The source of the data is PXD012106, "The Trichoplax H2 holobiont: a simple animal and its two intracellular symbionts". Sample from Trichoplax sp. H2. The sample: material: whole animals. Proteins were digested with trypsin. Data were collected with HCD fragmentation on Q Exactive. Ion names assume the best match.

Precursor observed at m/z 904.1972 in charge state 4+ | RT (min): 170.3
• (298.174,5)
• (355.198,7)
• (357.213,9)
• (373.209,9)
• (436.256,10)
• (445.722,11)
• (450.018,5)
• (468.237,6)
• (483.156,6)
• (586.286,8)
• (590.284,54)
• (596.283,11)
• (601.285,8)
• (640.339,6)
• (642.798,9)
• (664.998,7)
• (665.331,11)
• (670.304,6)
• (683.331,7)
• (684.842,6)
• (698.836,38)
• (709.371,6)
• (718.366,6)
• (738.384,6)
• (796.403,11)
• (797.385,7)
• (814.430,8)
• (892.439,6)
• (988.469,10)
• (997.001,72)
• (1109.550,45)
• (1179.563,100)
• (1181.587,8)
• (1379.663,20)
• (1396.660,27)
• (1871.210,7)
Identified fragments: 298.174: int. PIS, 355.198: y3-H2O, 357.213: b3, 373.209: y3, 436.256: int. IPQP, 468.237: b4-H2O, 590.284: y11++, 601.285: b5, 664.998: y19+++, 665.331: y19+++ iso1, 670.304: b6-H2O, 698.836: b12++, 738.384: y6, 988.469: y19-NH3++, 997.001: y19++, 1109.550: y21++, 1179.563: y11, 1379.663: y13, 1396.660: b12
Leading candidate: EKVEDSPQQQNIPQPISTNTSIPADSAHEVEPK, 90%
Chemical formula: C153H245N43O58
Calculated monoisotopic mass: 3612.7544 Da
Precursor mass error: +1.5 ppm
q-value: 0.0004
Protein: MSP domain-containing protein (TRIADDRAFT_52486, B3RIQ2)
Position in protein: 147-179
Order not fixed by the main ion series: E1-V3, E4-D5, S6-I12, P13-Q14, P15-T20, S21-I22, P23-A27, H28-V30, E31-K33